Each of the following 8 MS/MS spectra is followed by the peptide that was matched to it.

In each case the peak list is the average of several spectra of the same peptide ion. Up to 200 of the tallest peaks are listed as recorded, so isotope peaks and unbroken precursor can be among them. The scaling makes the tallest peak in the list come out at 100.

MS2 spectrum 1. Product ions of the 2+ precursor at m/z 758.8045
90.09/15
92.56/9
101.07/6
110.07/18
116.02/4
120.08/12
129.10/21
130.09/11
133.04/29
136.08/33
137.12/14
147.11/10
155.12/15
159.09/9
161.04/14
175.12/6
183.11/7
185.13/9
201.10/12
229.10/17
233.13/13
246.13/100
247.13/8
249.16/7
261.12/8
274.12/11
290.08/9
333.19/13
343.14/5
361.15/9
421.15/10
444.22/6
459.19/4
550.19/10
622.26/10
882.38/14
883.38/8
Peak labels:
  147.11 y1
  333.19 y2
  622.26 y4
  882.38 y6
  274.12 b2
  361.15 b3
  129.10 y1-H2O
  130.09 y1-NH3
  444.22 y3-H2O
  343.14 b3-H2O
  133.04 a1
  246.13 a2
  161.04 int(CG)
  233.13 int(PY-CO)
  261.12 int(PY)
  290.08 int(C[Carbamidomethyl]E)
  421.15 int(PYC[Carbamidomethyl])
  550.19 int(PYC[Carbamidomethyl]E)
  136.08 imm(Y)
  159.09 imm(W)
  247.13 a2 M+1
  883.38 y6 M+1
What it could be:
  C[Carbamidomethyl]LSCGNPYC[Carbamidomethyl]EWK | 99%
Elemental formula: C64H93N17O20S3
Bonds covered: 6 of 11
Order taken from the database: C1-L2, C4-N6, P7-Y8, C9-E10

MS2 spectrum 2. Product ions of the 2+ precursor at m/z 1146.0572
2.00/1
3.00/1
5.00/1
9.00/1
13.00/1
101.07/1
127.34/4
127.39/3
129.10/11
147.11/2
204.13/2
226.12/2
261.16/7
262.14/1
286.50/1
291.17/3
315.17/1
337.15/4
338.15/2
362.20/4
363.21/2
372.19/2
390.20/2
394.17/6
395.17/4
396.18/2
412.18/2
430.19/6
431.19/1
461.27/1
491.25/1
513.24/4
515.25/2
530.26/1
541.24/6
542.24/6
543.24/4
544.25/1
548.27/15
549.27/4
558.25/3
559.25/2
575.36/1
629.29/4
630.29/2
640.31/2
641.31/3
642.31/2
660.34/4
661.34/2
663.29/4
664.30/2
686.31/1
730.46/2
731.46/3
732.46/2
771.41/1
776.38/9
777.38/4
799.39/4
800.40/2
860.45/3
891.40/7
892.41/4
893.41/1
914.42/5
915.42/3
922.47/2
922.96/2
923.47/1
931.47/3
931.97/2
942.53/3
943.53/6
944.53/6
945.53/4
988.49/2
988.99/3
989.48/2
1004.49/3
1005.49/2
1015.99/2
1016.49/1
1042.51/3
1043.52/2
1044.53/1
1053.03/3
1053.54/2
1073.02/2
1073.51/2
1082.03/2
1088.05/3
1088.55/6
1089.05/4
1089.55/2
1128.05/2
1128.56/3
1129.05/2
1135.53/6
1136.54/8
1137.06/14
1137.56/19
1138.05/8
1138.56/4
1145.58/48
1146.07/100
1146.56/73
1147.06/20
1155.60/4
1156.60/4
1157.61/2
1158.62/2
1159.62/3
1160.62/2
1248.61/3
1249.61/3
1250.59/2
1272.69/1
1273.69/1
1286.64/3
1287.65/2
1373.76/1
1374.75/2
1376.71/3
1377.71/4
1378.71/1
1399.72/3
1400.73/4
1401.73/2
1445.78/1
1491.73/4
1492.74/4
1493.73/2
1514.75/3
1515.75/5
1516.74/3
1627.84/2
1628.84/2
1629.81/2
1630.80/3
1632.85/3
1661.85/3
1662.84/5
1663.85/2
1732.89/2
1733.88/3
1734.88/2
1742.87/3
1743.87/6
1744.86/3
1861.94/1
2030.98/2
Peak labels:
  147.11 y1
  261.16 y2
  390.20 y3
  491.25 y4
  548.27 y5
  663.29 y6
  776.38 y7
  891.40 y8
  1004.49 y9
  1135.53 y10
  1248.61 y11
  1376.71 y12
  1491.73 y13
  1661.85 y15
  1732.89 y16
  1861.94 y17
  931.47 y17++
  988.99 y18++
  1053.03 y19++
  1088.55 y20++
  315.17 b3
  430.19 b4
  1400.73 b13
  1515.75 b14
  1628.84 b15
  1743.87 b16
  2030.98 b19
  1015.99 b19++
  1073.02 b20++
  129.10 y1-H2O
  372.19 y3-H2O
  530.26 y5-H2O
  922.47 y17-H2O++
  412.18 b4-H2O
  541.24 b5-H2O
  513.24 b10-H2O++
  1137.06 parent-H2O++
  1146.07 parent++
  431.19 b4 M+1
  549.27 y5 M+1
  664.30 y6 M+1
  777.38 y7 M+1
  892.41 y8 M+1
  893.41 y8 M+2
  922.96 y17-H2O++ M+1
  923.47 y17-H2O++ M+2
  931.97 y17++ M+1
  989.48 y18++ M+1
  1005.49 y9 M+1
  1016.49 b19++ M+1
  1053.54 y19++ M+1
  1073.51 b20++ M+1
  1089.05 y20++ M+1
  1089.55 y20++ M+2
  1136.54 y10 M+1
  1137.56 parent-H2O++ M+1
  1138.05 parent-H2O++ M+2
  1138.56 parent-H2O++ M+3
  1146.56 parent++ M+1
  1147.06 parent++ M+2
  1249.61 y11 M+1
  1377.71 y12 M+1
  1378.71 y12 M+2
  1401.73 b13 M+1
  1492.74 y13 M+1
  1493.73 y13 M+2
  1516.74 b14 M+1
  1662.84 y15 M+1
  1663.85 y15 M+2
  1733.88 y16 M+1
  1734.88 y16 M+2
  1744.86 b16 M+1
What it could be:
  DAKDQ[Deamidated]AGIDKIMIDLDGTENK | 98%
Elemental formula: C95H159N25O38S
Bonds covered: 19 of 20
Order taken from the database: G7-I8

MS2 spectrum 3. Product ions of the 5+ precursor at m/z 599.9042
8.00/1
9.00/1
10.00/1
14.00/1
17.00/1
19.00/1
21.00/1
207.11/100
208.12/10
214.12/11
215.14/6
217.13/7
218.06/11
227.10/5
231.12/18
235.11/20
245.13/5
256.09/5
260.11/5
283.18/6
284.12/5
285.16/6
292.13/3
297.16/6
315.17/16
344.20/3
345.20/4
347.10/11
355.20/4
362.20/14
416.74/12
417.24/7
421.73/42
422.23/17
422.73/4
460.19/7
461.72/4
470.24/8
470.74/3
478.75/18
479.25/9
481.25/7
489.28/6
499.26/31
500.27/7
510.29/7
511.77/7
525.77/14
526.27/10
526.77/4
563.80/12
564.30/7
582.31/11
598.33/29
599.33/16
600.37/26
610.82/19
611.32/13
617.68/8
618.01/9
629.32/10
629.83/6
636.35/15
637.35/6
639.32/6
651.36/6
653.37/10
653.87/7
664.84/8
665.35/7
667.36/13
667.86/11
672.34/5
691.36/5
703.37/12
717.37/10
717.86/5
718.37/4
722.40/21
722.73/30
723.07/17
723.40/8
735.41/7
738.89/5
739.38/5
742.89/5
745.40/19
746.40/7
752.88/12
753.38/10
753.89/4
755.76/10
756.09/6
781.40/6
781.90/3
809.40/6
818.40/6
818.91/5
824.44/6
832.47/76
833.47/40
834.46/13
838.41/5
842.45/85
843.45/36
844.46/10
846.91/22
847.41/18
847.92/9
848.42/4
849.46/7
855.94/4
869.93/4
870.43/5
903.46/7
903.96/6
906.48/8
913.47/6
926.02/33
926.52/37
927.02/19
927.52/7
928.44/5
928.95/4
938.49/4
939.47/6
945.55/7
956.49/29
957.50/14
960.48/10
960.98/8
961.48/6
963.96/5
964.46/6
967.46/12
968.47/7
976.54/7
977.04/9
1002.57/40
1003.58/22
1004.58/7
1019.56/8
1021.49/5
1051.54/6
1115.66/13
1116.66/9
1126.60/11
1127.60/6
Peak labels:
  362.20 y4
  499.26 y5
  745.40 y7
  842.45 y8
  421.73 y8++
  956.49 y9
  478.75 y9++
  1126.60 y11
  563.80 y11++
  629.32 y12++
  664.84 y13++
  742.89 y15++
  855.94 y17++
  235.11 b2
  292.13 b3
  869.93 b16++
  963.96 b18++
  344.20 y4-H2O
  481.25 y5-H2O
  824.44 y8-H2O
  938.49 y9-H2O
  939.47 y9-NH3
  470.24 y9-NH3++
  207.11 a2
  217.13 int(PF-CO)
  218.06 int(GC[Carbamidomethyl])
  227.10 int(PE)
  245.13 int(PF)
  260.11 int(AMG)
  284.12 int(PEG)
  285.16 int(GIN)
  347.10 int(GC[Carbamidomethyl]E)
  460.19 int(GC[Carbamidomethyl]EL)
  208.12 a2 M+1
  422.23 y8++ M+1
  422.73 y8++ M+2
  470.74 y9-NH3++ M+1
  479.25 y9++ M+1
  500.27 y5 M+1
  564.30 y11++ M+1
  629.83 y12++ M+1
  665.35 y13++ M+1
  746.40 y7 M+1
  843.45 y8 M+1
  844.46 y8 M+2
  870.43 b16++ M+1
  957.50 y9 M+1
  964.46 b18++ M+1
  1127.60 y11 M+1
What it could be:
  AYGC[Carbamidomethyl]ELLVHKNPEGVAMGINPFVHGSAK | 99%
Elemental formula: C133H207N37O38S2
Bonds covered: 13 of 27
Order taken from the database: A1-Y2, C4-N11, P12-E13, G14-V15, F22-V23, G25-K28

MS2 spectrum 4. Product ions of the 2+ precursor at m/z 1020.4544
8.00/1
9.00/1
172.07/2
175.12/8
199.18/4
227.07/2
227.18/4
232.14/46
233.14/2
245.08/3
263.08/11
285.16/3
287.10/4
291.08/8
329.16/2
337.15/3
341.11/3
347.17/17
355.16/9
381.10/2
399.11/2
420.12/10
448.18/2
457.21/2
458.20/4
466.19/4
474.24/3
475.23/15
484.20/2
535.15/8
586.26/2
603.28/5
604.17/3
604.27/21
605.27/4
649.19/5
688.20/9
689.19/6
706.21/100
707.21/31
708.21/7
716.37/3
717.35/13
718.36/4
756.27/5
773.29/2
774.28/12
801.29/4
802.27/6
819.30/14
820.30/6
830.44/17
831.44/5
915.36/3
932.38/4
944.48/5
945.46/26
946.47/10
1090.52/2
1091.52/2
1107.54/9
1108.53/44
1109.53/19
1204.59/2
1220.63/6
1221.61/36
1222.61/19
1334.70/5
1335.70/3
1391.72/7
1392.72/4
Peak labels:
  175.12 y1
  232.14 y2
  347.17 y3
  475.23 y4
  604.27 y5
  717.35 y6
  830.44 y7
  945.46 y8
  1108.53 y9
  1221.61 y10
  1334.70 y11
  1391.72 y12
  291.08 b2
  420.12 b3
  535.15 b4
  649.19 b5
  706.21 b6
  819.30 b7
  932.38 b8
  329.16 y3-H2O
  457.21 y4-H2O
  458.20 y4-NH3
  586.26 y5-H2O
  1090.52 y9-H2O
  1204.59 y10-NH3
  688.20 b6-H2O
  689.19 b6-NH3
  801.29 b7-H2O
  802.27 b7-NH3
  915.36 b8-NH3
  263.08 a2
  172.07 int(NG)
  199.18 int(LL-CO)
  227.07 int(ED-H2O)
  227.18 int(LL)
  245.08 int(ED)
  285.16 int(NGL)
  287.10 int(DNG)
  233.14 y2 M+1
  605.27 y5 M+1
  707.21 b6 M+1
  708.21 b6 M+2
  718.36 y6 M+1
  820.30 b7 M+1
  831.44 y7 M+1
  946.47 y8 M+1
  1091.52 y9-H2O M+1
  1109.53 y9 M+1
  1222.61 y10 M+1
  1335.70 y11 M+1
  1392.72 y12 M+1
What it could be:
  C[Pyro-carbamidomethyl]FEDNGLLYDLLEQN[Deamidated]GR | 99%
Bonds covered: 15 of 16
Order taken from the database: C1-F2

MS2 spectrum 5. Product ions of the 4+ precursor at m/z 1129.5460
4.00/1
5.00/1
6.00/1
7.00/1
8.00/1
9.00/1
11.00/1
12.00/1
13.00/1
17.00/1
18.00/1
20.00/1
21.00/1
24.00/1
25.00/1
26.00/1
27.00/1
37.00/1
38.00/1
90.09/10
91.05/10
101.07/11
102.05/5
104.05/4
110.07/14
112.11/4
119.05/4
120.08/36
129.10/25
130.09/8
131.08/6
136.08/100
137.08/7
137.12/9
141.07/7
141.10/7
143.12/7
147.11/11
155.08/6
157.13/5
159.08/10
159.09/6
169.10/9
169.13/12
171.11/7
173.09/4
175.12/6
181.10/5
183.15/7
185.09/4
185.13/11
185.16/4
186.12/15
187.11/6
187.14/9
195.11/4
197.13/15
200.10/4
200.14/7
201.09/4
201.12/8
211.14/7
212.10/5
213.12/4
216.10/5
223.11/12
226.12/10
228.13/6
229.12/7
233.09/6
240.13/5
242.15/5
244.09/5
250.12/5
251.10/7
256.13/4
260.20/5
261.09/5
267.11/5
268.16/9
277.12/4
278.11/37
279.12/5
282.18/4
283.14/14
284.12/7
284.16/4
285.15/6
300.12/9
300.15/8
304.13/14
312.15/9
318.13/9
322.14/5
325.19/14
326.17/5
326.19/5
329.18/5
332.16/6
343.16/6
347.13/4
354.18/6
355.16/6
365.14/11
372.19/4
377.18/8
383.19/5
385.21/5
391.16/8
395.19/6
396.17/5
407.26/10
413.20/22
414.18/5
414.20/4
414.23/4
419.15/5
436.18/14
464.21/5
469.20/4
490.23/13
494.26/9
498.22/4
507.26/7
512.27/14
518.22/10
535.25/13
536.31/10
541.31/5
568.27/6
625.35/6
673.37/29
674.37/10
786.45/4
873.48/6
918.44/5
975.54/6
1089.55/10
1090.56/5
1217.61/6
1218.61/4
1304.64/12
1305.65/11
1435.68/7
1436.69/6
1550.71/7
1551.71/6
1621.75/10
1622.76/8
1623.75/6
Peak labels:
  147.11 y1
  260.20 y2
  407.26 y3
  536.31 y4
  673.37 y5
  786.45 y6
  873.48 y7
  1089.55 y9
  1217.61 y10
  1304.64 y11
  1435.68 y12
  1550.71 y13
  1621.75 y14
  918.44 y16++
  159.08 b2
  322.14 b3
  436.18 b4
  535.25 b5
  129.10 y1-H2O
  130.09 y1-NH3
  141.07 b2-H2O
  304.13 b3-H2O
  419.15 b4-NH3
  518.22 b5-NH3
  131.08 a2
  507.26 a5
  285.15 int(AVN)
  300.12 int(TDT-H2O)
  300.15 int(IAD)
  318.13 int(TDT)
  343.16 int(NVE)
  347.13 int(MSQ)
  365.14 int(SYN)
  372.19 int(AVNS)
  377.18 int(YNV)
  396.17 int(HEF-H2O)
  414.18 int(HEF)
  414.20 int(NIAD)
  414.23 int(NSVL)
  464.21 int(SYNV)
  101.07 imm(Q)
  102.05 imm(E)
  104.05 imm(M)
  110.07 imm(H)
  120.08 imm(F)
  136.08 imm(Y)
  137.08 imm(Y) M+1
  674.37 y5 M+1
  1090.56 y9 M+1
  1218.61 y10 M+1
  1305.65 y11 M+1
  1436.69 y12 M+1
  1551.71 y13 M+1
  1622.76 y14 M+1
  1623.75 y14 M+2
What it could be:
  ASYNVEGAFQASNKNIADAVNSVLTDTIADMSQDTSIHEFIK | 90%
Elemental formula: C194H304N52O70S
Bonds covered: 18 of 41
Order taken from the database: A1-S2, E6-D26, T27-I28, D34-T35

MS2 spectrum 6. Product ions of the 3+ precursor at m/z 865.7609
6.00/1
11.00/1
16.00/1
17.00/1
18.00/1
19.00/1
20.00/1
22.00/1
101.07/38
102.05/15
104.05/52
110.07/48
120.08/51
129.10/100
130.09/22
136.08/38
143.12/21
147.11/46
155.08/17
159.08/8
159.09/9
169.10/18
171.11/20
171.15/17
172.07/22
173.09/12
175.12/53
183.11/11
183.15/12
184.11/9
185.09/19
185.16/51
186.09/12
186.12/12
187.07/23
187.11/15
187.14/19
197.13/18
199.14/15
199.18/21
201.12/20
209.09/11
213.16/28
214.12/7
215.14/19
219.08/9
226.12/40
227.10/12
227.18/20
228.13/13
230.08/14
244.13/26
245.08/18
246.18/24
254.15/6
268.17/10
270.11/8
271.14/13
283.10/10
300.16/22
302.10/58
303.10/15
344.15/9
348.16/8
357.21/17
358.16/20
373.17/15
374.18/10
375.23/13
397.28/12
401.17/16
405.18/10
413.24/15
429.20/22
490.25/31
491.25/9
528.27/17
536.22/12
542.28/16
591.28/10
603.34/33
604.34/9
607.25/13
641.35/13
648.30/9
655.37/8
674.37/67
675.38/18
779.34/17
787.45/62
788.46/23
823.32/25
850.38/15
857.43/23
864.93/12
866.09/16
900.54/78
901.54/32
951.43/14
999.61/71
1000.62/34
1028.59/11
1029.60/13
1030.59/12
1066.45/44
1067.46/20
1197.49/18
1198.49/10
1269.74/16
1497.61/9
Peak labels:
  147.11 y1
  246.18 y2
  375.23 y3
  490.25 y4
  603.34 y5
  674.37 y6
  787.45 y7
  900.54 y8
  999.61 y9
  244.13 b2
  591.28 b5
  648.30 b6
  779.34 b7
  850.38 b8
  951.43 b9
  1066.45 b10
  1197.49 b11
  1497.61 b14
  129.10 y1-H2O
  130.09 y1-NH3
  357.21 y3-H2O
  226.12 b2-H2O
  227.10 b2-NH3
  300.16 int(ALD)
  344.15 int(DEV)
  348.16 int(PSY)
  358.16 int(LDE)
  397.28 int(VLLA)
  405.18 int(PSYG)
  413.24 int(LALD)
  429.20 int(ALDE)
  536.22 int(PSYGM)
  607.25 int(PSYGMA)
  101.07 imm(Q)
  102.05 imm(E)
  104.05 imm(M)
  136.08 imm(Y)
  491.25 y4 M+1
  604.34 y5 M+1
  675.38 y6 M+1
  788.46 y7 M+1
  901.54 y8 M+1
  1000.62 y9 M+1
  1067.46 b10 M+1
  1198.49 b11 M+1
What it could be:
  DKPSYGMATDMQGN[Deamidated]VVLLALDEVK | 95%
Elemental formula: C112H183N27O39S2
Bonds covered: 18 of 23
Order taken from the database: D1-K2, P3-Y5, Q12-N14

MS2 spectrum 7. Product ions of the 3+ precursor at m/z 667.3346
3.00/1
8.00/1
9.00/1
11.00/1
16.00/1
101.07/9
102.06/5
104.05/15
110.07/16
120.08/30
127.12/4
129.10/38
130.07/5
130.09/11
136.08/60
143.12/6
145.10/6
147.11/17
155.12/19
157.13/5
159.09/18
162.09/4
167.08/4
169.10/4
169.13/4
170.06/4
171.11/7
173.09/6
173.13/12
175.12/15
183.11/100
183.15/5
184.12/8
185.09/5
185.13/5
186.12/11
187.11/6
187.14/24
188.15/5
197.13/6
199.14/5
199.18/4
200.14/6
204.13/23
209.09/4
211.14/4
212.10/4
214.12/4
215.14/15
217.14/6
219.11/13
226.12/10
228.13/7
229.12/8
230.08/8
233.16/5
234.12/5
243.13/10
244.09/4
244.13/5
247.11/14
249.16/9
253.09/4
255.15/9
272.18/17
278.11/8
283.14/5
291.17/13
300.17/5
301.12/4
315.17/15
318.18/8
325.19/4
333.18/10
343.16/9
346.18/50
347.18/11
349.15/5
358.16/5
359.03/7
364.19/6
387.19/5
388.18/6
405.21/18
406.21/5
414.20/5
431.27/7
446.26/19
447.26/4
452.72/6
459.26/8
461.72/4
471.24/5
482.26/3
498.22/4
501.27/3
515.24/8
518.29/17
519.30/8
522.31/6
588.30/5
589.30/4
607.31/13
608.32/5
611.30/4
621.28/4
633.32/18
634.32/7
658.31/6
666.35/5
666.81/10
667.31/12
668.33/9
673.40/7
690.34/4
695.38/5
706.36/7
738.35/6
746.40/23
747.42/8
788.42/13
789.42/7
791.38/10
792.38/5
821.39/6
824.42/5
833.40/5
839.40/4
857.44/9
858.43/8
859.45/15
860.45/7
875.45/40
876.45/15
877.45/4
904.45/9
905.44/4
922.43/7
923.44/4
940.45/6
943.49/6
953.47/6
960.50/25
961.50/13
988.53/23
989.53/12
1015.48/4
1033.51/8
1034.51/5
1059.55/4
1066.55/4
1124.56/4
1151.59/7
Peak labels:
  147.11 y1
  204.13 y2
  333.18 y3
  446.26 y4
  244.13 b2
  607.31 b5
  738.35 b6
  839.40 b7
  940.45 b8
  129.10 y1-H2O
  130.09 y1-NH3
  186.12 y2-H2O
  187.11 y2-NH3
  315.17 y3-H2O
  226.12 b2-H2O
  821.39 b7-H2O
  922.43 b8-H2O
  461.72 b8-H2O++
  102.06 imm(E)
  104.05 imm(M)
  136.08 imm(Y)
  447.26 y4 M+1
  608.32 b5 M+1
  923.44 b8-H2O M+1
What it could be:
  DKSLYMTTVTADN[Deamidated]ILEGK | 90%
Elemental formula: C86H142N20O32S
Bonds covered: 9 of 17
Order taken from the database: D1-K2, S3-Y5, V9-I14

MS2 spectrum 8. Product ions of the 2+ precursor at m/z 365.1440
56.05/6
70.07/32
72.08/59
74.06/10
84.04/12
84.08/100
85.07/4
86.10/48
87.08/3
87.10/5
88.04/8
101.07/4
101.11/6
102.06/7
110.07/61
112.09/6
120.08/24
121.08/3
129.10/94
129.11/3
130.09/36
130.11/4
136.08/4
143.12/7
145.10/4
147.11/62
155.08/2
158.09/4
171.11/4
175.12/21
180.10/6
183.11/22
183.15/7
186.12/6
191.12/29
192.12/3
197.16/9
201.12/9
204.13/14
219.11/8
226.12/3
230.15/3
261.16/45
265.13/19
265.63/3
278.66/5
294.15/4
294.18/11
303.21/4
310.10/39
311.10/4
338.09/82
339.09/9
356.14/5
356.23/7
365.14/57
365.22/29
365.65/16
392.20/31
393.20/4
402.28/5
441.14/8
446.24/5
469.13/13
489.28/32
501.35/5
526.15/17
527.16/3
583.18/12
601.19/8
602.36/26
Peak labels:
  147.11 y1
  204.13 y2
  261.16 y3
  392.20 y4
  265.13 y5++
  338.09 b3
  469.13 b4
  526.15 b5
  583.18 b6
  129.10 y1-H2O
  130.09 y1-NH3
  186.12 y2-H2O
  310.10 a3
  441.14 a4
  356.14 parent-H2O++
  365.14 parent++
  84.08 imm(K-NH3)
  101.11 imm(K)
  110.07 imm(H)
  130.11 y1-H2O M+1
  265.63 y5++ M+1
  311.10 a3 M+1
  339.09 b3 M+1
  365.65 parent++ M+1
  393.20 y4 M+1
  527.16 b5 M+1
What it could be:
  C[Pyro-carbamidomethyl]GHMGGK | 99%
Bonds covered: 5 of 6
Order taken from the database: C1-G2

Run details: The analysed material came from Escherichia coli. The method of fragmentation was HCD.